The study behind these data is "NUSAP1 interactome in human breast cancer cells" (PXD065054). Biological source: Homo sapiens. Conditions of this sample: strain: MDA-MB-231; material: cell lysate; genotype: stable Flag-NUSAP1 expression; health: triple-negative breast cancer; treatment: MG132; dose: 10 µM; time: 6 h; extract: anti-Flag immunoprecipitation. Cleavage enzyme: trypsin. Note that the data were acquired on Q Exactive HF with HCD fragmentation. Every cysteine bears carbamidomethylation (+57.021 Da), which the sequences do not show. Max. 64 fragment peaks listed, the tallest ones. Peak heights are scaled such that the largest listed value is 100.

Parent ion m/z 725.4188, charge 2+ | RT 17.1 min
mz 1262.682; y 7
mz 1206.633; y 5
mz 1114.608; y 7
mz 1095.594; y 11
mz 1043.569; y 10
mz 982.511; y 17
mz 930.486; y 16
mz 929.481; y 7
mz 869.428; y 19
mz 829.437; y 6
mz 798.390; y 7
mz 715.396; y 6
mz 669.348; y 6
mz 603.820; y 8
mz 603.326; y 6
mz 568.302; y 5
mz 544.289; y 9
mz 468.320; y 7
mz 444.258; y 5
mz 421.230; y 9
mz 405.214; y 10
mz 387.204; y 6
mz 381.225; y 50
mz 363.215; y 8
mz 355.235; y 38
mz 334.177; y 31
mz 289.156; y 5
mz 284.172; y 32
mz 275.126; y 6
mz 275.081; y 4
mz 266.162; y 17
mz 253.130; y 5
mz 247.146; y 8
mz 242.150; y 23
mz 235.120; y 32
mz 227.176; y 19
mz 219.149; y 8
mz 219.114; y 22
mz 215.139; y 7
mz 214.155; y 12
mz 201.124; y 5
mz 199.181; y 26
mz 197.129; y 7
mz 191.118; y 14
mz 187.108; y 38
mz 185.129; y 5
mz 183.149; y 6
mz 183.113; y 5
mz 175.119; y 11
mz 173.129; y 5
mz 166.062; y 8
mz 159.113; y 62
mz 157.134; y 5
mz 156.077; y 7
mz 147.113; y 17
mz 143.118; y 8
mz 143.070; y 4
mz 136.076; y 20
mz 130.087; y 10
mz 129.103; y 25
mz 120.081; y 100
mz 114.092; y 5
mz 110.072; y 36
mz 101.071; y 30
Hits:
1. ILQLLAETFHHK (0.90)
Modified residues: none | Calculated mass: 1448.8140 Da | Intensity explained: 46% | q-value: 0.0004 | Protein: tRNA (34-2'-O)-methyltransferase regulator WDR6 (WDR6, Q9NNW5) | Organism: Homo sapiens
Peak identities: 147.113 y_1, 284.172 y_2, 421.230 y_3, 568.302 y_4, 669.348 y_5, 798.390 y_6, 869.428 y_7, 982.511 y_8, 1095.594 y_9, 227.176 b_2, 355.235 b_3, 468.320 b_4, 129.103 y_1-H2O, 130.087 y_1-NH3, 266.162 y_2-H2O, 1206.633 y_10-NH3, 603.326 y_10-H2O++, 603.820 y_10-NH3++, 199.181 a_2, 101.071 imm Q, 110.072 imm H, 120.081 imm F